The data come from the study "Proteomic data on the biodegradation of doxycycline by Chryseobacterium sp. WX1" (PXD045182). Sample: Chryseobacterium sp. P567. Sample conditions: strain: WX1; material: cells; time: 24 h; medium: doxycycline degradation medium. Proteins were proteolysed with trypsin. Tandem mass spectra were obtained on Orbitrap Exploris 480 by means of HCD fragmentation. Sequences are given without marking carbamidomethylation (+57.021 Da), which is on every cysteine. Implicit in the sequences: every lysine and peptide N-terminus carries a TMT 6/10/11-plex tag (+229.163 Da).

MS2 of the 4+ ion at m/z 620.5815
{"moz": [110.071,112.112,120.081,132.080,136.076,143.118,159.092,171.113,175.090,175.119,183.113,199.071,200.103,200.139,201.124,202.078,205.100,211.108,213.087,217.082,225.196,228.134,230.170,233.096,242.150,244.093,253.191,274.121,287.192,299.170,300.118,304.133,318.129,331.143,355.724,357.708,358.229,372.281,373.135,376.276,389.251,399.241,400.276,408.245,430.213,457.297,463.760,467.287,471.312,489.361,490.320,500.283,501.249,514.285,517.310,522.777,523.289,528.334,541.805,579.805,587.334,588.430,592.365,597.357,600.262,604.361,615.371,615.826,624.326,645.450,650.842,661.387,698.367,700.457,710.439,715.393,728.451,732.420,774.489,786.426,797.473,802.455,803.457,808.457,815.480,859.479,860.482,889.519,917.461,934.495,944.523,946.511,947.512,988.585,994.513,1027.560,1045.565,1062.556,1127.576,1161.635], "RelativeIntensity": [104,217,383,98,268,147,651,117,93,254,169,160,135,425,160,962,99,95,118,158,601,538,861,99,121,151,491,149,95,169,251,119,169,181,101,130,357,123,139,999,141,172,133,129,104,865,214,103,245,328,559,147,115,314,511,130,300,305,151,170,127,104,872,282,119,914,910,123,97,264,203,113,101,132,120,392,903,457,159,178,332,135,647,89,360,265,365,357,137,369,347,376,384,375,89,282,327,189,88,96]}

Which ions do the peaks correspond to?
230.170 [whole tag], 242.150 [internal AAV], 274.121 [internal MAA], 299.170 [internal AVQ], 300.118 [internal SET-H2O], 304.133 [internal TMA], 318.129 [internal SET], 331.143 [internal QMA], 358.229 [b1], 376.276 [y1], 430.213 [internal AVQM], 471.312 [b2], 490.320 [y2], 528.334 [b3], 587.334 [y3-NH3], 597.357 [b4-H2O], 604.361 [y3], 615.371 [b4], 700.457 [a5], 710.439 [b5-H2O], 715.393 [y4-NH3], 728.451 [b5], 732.420 [y4], 786.426 [y5-NH3], 797.473 [b6-H2O], 803.457 [y5], 815.480 [b6], 934.495 [y6], 944.523 [b7], 1027.560 [b8-H2O], 1045.565 [b8], 1062.556 [y7], 1161.635 [y8]

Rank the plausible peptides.
QIGSLSETMAAVQMAQNNK
Reliability: 99%

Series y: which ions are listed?
y1, y2, y3, y4, y5, y6, y7 and y8.

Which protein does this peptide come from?
Enolase (eno, A0AAD0YXQ1, Chryseobacterium indologenes), residues 343 to 361.

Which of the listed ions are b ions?
b1, b2, b3, b4, b5, b6, b7 and b8.

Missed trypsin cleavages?
No site was missed.